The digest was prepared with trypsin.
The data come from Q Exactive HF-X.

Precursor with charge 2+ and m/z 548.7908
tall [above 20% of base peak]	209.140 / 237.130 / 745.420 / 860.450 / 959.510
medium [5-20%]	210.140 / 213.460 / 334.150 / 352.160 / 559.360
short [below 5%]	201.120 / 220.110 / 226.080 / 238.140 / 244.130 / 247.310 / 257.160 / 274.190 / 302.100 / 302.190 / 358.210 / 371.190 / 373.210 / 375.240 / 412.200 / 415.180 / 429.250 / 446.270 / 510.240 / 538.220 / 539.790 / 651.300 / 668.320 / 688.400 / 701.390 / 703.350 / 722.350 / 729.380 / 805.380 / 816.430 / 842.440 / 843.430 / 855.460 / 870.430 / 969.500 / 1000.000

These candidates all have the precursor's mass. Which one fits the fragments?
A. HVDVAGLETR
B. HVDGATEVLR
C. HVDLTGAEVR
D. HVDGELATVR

Result: D, HVDGELATVR. Totals of matched b and y ions: 6 for A, 7 for B, 8 for C and 15 for D.

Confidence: confident, 99%
Ion assignments: a2+ 209.140 | b2+ 237.130 | y2-NH3+ 257.160 | y2+ 274.190 | internal-DGE 302.100 | b3-H2O+ 334.150 | b3+ 352.160 | y3-NH3+ 358.210 | internal-GELA 371.190 | y7++ 373.210 | y3+ 375.240 | b8++ 412.200 | internal-DGEL 415.180 | y4-NH3+ 429.250 | y4+ 446.270 | b5+ 538.220 | precursor-H2O++ 539.790 | y5+ 559.360 | b6+ 651.300 | y6+ 688.400 | b7+ 722.350 | y7+ 745.420 | b8-H2O+ 805.380 | y8-H2O+ 842.440 | y8-NH3+ 843.430 | y8+ 860.450 | y9+ 959.510